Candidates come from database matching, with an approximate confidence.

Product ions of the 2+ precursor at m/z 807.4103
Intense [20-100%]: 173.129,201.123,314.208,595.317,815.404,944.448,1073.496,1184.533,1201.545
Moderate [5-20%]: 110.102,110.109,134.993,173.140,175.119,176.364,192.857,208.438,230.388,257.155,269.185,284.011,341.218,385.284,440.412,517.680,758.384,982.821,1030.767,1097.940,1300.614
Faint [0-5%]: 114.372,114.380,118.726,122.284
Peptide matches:
- SLLVQEEGYGSLYR 0.99
Calculated monoisotopic mass: 1612.8097 Da | Precursor error: -2.3 ppm | Explained intensity: 76% | Taxon: Homo sapiens
Ions assigned: {"175.119": "y1", "595.317": "y5", "758.384": "y6", "815.404": "y7", "944.448": "y8", "1073.496": "y9", "1201.545": "y10", "1300.614": "y11", "201.123": "b2", "314.208": "b3", "1184.533": "y10-NH3", "173.129": "a2", "341.218": "internal-LVQ"}

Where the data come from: Sample from Homo sapiens. Fragmentation used: HCD.